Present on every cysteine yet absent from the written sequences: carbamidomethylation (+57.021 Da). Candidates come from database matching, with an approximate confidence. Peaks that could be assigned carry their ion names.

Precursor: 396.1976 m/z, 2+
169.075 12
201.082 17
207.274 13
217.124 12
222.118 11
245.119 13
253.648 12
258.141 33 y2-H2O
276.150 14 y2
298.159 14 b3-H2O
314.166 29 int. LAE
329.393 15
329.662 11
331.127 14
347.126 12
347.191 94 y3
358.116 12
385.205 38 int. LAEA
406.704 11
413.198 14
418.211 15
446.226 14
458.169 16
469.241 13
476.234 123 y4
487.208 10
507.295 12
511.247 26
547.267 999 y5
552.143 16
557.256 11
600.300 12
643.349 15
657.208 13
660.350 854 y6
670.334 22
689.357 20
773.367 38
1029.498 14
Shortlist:
* MLAEAEK: 0.99
Modifications: none; Elemental formula: C33H58N8O12S; Backbone bonds with an ion: 5 of 6; Source protein: Heat shock protein 70 (PDIGIT_LOCUS3499, A0A9W4XRU6); Position in protein: 517-523; Organism: Periconia digitata; Residues the ladder does not order: E6-K7

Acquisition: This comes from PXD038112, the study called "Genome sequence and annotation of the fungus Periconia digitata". Biological source: Periconia digitata. Sample conditions: strain: Y3 (CNCM I-4278); material: mycelium. Peptides were produced with trypsin as the protease. Source instrument: timsTOF Pro.